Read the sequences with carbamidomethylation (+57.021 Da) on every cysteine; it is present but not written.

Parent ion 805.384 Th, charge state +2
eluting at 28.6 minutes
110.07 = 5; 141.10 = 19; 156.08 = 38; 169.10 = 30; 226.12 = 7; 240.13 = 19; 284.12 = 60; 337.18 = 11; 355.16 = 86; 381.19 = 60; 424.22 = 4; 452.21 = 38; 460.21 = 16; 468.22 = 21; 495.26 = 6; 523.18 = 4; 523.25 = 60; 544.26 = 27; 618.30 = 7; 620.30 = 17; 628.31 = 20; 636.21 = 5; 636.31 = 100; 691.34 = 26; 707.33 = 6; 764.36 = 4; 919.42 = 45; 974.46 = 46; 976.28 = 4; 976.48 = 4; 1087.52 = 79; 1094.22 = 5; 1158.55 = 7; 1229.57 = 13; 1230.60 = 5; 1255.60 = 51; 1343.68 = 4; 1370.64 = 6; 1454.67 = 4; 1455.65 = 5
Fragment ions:
156.08 y_1 +H
381.19 y_3 +PQ
468.22 y_4 +S
636.31 y_6 +PA
919.42 y_9 +PAD
460.21 y_9(2+)
1087.52 y_11 +PA
544.26 y_11(2+)
1158.55 y_12 +A
1255.60 y_13 +P
628.31 y_13(2+)
1370.64 y_14 +D
169.10 b_2 +AP
240.13 b_3 +A
355.16 b_4 +D
452.21 b_5 +P
523.25 b_6 +A
620.30 b_7 +P
691.34 b_8 +A
974.46 b_11 +PAD
1229.57 b_14 +PAS
1454.67 b_16 +PQ
618.30 y_6-H2O
141.10 a_2
424.22 a_5
495.26 a_6
226.12 internal-PQ
284.12 internal-PAD
337.18 internal-PAPA
110.07 Imm-H
Likeliest peptide: APADPAPAPADPASPQH (prob. 98%)
PTMs: none
Chemical formula: C70H104N20O24
Monoisotopic mass: 1608.7532 Da
Bonds covered: 11 of 16
Taxon: Homo sapiens
Measured neutral mass: 1608.753 Da

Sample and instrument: The sample under study is from Homo sapiens. For these spectra the fragmentation method was HCD.